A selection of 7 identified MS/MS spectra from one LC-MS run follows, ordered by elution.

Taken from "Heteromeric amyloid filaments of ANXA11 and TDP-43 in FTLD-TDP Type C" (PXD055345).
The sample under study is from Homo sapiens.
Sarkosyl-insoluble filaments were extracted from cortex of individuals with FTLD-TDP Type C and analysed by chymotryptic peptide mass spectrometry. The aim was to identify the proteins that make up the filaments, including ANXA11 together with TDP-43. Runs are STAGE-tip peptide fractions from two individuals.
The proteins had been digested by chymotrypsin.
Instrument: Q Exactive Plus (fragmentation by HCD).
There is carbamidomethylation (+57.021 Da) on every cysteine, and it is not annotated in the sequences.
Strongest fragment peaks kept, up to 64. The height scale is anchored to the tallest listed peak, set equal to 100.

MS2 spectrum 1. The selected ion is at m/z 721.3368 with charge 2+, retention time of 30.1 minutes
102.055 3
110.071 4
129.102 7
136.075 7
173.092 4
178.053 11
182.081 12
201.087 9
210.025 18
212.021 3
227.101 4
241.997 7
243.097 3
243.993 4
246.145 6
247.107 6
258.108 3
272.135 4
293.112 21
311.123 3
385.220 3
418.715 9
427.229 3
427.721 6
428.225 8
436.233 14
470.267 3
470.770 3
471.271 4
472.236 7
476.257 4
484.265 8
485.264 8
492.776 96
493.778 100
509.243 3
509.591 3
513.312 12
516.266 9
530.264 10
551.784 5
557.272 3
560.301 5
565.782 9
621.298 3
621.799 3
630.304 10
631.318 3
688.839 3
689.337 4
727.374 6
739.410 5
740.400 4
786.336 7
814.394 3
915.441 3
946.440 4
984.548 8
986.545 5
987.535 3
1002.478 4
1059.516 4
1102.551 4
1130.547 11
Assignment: VGDERVASTSQEY picked at isotope +1
Probability: 0.99
Molecular formula: C59H93N17O25 | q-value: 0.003 | Measured neutral mass: 1440.659 Da (M+1 peak) | Order not fixed by the main ion series: V1-R5, V6-A7
Peak assignments: 102.055 = imm. E | 129.102 = a2 | 136.075 = imm. Y | 182.081 = y1 | 293.112 = y2-H2O | 311.123 = y2 | 557.272 = b5 | 565.782 = b11++ | 621.298 = b12-H2O++ | 621.799 = b12-H2O++ isotope | 630.304 = b12++ | 727.374 = b7 | 814.394 = b8 | 915.441 = b9 | 1002.478 = b10 | 1102.551 = a11 | 1130.547 = b11

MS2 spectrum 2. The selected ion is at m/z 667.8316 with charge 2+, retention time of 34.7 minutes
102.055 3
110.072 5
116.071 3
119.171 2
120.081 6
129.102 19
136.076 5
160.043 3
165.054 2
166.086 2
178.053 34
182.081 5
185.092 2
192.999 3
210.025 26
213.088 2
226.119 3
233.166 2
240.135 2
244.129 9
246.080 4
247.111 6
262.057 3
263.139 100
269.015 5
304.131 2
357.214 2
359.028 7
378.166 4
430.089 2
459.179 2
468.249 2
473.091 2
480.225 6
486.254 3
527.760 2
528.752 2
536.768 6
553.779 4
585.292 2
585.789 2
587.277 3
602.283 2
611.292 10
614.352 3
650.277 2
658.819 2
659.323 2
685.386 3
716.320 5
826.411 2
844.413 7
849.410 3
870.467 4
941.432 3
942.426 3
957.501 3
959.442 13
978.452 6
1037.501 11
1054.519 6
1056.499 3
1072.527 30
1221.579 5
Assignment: IN(deam)KEKAGQSDPF
Probability: 0.99
Molecular formula: C58H91N15O21 | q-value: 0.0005 | Measured neutral mass: 1333.649 Da | Order not fixed by the main ion series: G7-Q8
Peak assignments: 102.055 = imm. E | 120.081 = imm. F | 166.086 = y1 | 185.092 = int(DP-CO) | 213.088 = int(DP) | 244.129 = int(N(deam)K) | 263.139 = y2 | 357.214 = b3 | 378.166 = y3 | 468.249 = b4-H2O | 486.254 = b4 | 527.760 = b10-H2O++ | 536.768 = b10++ | 553.779 = y10++ | 585.292 = b11++ | 585.789 = b11++ isotope | 602.283 = y11-H2O++ | 611.292 = y11++ | 614.352 = b5 | 650.277 = y6 | 659.323 = p-NH3++ | 685.386 = b6 | 849.410 = y8 | 870.467 = b8 | 957.501 = b9 | 978.452 = y9 | 1054.519 = b10-H2O | 1072.527 = b10 | 1221.579 = y11

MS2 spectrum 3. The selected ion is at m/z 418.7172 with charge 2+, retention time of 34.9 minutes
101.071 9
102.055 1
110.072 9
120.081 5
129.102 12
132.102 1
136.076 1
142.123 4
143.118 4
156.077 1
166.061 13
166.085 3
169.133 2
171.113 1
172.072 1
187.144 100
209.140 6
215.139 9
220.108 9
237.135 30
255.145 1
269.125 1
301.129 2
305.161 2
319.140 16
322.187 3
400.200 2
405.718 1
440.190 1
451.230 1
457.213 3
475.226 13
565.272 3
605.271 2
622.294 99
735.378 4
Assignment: TIGNERF
Probability: 0.99
Molecular formula: C36H57N11O12 | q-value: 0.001 | Measured neutral mass: 835.420 Da | Order not fixed by the main ion series: none
Peak assignments: 102.055 = imm. E | 120.081 = imm. F | 143.118 = int(IG-CO) | 166.085 = y1 | 171.113 = int(IG) | 172.072 = int(GN) | 187.144 = a2 | 215.139 = b2 | 305.161 = y2-NH3 | 322.187 = y2 | 451.230 = y3 | 457.213 = int(GNER) | 565.272 = y4 | 605.271 = y5-NH3 | 622.294 = y5 | 735.378 = y6

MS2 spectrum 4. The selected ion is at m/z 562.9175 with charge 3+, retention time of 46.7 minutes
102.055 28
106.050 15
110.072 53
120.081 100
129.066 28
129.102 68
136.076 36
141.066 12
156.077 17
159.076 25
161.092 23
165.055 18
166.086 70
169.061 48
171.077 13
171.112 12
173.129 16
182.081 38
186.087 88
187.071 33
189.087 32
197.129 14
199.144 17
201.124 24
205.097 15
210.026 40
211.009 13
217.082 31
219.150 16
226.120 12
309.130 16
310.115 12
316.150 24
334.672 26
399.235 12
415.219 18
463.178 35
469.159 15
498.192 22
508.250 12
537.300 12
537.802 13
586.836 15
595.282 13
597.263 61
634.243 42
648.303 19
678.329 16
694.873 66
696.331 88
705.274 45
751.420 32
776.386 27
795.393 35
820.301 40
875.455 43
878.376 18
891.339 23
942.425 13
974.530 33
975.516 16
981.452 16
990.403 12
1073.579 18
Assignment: TSDGHVVVADAGNHCF picked at isotope +1
Probability: 0.99
Molecular formula: C70H104N22O25S | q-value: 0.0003 | Measured neutral mass: 1685.731 Da (M+1 peak) | Order not fixed by the main ion series: T1-S2, D3-H5, G12-N13, H14-C15
Peak assignments: 110.072 = imm. H | 120.081 = imm. F | 161.092 = a2 | 166.086 = y1 | 171.077 = b2-H2O | 189.087 = b2 | 309.130 = int(GNH) | 310.115 = int(DGH) | 463.178 = y3 | 469.159 = int(GNHC) | 498.192 = b5 | 597.263 = b6 | 634.243 = y5 | 678.329 = b7-H2O | 696.331 = b7 | 705.274 = y6 | 795.393 = b8 | 820.301 = y7 | 891.339 = y8 | 981.452 = b10 | 990.403 = y9

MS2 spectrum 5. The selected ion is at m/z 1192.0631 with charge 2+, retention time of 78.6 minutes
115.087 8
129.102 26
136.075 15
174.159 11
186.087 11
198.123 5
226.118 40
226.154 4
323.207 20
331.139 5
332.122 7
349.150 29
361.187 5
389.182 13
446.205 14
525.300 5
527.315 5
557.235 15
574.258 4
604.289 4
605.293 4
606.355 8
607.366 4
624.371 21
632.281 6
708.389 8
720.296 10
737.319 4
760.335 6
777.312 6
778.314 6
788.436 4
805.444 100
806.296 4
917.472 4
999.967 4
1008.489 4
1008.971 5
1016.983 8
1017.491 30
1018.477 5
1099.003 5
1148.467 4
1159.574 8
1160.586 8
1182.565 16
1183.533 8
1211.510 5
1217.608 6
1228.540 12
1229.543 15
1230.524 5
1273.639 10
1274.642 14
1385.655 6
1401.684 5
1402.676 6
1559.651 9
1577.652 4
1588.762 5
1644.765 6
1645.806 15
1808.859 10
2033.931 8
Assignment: QGYPQYGWQGGPQ(deam)EPPKTTVY picked at isotope +1
Probability: 0.90
Molecular formula: C110H152N26O34 | Measured neutral mass: 2382.112 Da (M+1 peak) | Order not fixed by the main ion series: Q1-G2, P12-E14, P16-Y21
Peak assignments: 136.075 = imm. Y | 186.087 = b2 | 198.123 = int(PQ-CO) | 226.118 = int(PQ) | 226.154 = int(PK) | 323.207 = int(PPK) | 331.139 = b3-H2O | 332.122 = b3-NH3 | 349.150 = b3 | 389.182 = int(YPQ) | 446.205 = b4 | 525.300 = int(PPKTT) | 527.315 = int(PKTTV) | 557.235 = b5-NH3 | 574.258 = b5 | 624.371 = int(PPKTTV) | 632.281 = int(PQYGW) | 708.389 = y6 | 720.296 = b6-NH3 | 737.319 = b6 | 760.335 = int(PQYGWQ) | 777.312 = b7-NH3 | 778.314 = b7-NH3 isotope | 805.444 = y7 | 917.472 = y8-NH3 | 1008.489 = y18-H2O++ | 1008.971 = y18-NH3++ | 1017.491 = y18++ | 1099.003 = y19++ | 1148.467 = b10-NH3 | 1160.586 = y10 | 1182.565 = p-H2O++ | 1217.608 = y11 | 1274.642 = y12 | 1385.655 = y13-NH3 | 1402.676 = y13 | 1559.651 = b14-H2O | 1577.652 = b14 | 1588.762 = y14 | 1645.806 = y15 | 1808.859 = y16 | 2033.931 = y18

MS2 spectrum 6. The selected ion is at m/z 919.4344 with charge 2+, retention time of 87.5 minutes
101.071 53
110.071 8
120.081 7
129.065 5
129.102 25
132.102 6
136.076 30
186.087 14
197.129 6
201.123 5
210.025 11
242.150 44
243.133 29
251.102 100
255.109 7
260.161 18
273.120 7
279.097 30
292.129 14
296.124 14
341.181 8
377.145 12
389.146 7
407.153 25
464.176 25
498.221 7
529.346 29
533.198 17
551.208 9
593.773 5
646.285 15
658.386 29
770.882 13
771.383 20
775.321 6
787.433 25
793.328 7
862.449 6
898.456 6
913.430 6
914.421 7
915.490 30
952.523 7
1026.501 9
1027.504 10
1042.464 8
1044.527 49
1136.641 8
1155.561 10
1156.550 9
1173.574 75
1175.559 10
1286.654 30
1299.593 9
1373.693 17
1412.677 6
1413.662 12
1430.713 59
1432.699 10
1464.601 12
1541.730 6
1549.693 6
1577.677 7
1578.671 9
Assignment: DYQGSLEEQEERIQL picked at isotope +1
Probability: 0.99
Molecular formula: C77H121N21O31 | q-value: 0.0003 | Measured neutral mass: 1836.854 Da (M+1 peak) | Order not fixed by the main ion series: D1-Y2
Peak assignments: 101.071 = imm. Q | 132.102 = y1 | 136.076 = imm. Y | 186.087 = int(QG) | 201.123 = int(SL) | 242.150 = y2-H2O | 243.133 = y2-NH3 | 251.102 = a2 | 255.109 = int(QGS-H2O) | 260.161 = y2 | 273.120 = int(QGS) | 279.097 = b2 | 292.129 = int(YQ) | 389.146 = b3-H2O | 407.153 = b3 | 464.176 = b4 | 529.346 = y4 | 533.198 = b5-H2O | 551.208 = b5 | 646.285 = b6-H2O | 658.386 = y5 | 770.882 = y13-H2O++ | 771.383 = y13-NH3++ | 775.321 = b7-H2O | 787.433 = y6 | 793.328 = b7 | 898.456 = y7-NH3 | 915.490 = y7 | 1027.504 = y8-NH3 | 1044.527 = y8 | 1155.561 = y9-H2O | 1156.550 = y9-NH3 | 1173.574 = y9 | 1286.654 = y10 | 1373.693 = y11 | 1412.677 = y12-H2O | 1413.662 = y12-NH3 | 1430.713 = y12 | 1464.601 = b12 | 1541.730 = y13-NH3

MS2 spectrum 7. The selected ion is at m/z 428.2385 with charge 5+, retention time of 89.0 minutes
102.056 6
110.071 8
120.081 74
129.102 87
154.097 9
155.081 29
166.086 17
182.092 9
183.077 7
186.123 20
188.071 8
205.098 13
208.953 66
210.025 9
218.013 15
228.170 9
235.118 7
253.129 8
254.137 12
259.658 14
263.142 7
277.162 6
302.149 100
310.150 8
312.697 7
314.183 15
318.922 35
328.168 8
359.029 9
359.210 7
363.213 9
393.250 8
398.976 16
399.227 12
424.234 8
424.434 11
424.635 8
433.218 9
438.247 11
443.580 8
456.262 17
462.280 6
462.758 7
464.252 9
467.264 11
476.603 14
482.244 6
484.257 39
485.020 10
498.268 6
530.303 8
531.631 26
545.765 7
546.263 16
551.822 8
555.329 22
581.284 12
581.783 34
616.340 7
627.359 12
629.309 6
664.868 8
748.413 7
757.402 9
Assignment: QAAGKSPEDLERLLPHKVF picked at isotope +2
Probability: 0.90
Molecular formula: C96H155N27O28 | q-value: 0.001 | Measured neutral mass: 2136.156 Da (M+2 peak) | Order not fixed by the main ion series: Q1-G4, E8-L14, K17-V18
Peak assignments: 102.056 = imm. E | 110.071 = imm. H | 120.081 = imm. F | 166.086 = y1 | 182.092 = b2-H2O | 183.077 = b2-NH3 | 253.129 = b3-H2O | 263.142 = b6-H2O++ | 310.150 = b4-H2O | 314.183 = y5++ | 328.168 = b4 | 363.213 = int(PHK) | 393.250 = y3 | 424.234 = p-H2O^5 | 424.434 = p-NH3^5 | 424.635 = p-NH3^5 isotope | 438.247 = b5-H2O | 456.262 = b5 | 462.280 = int(PHKV) | 530.303 = y4 | 531.631 = y13+++ | 627.359 = y5 | 748.413 = y12++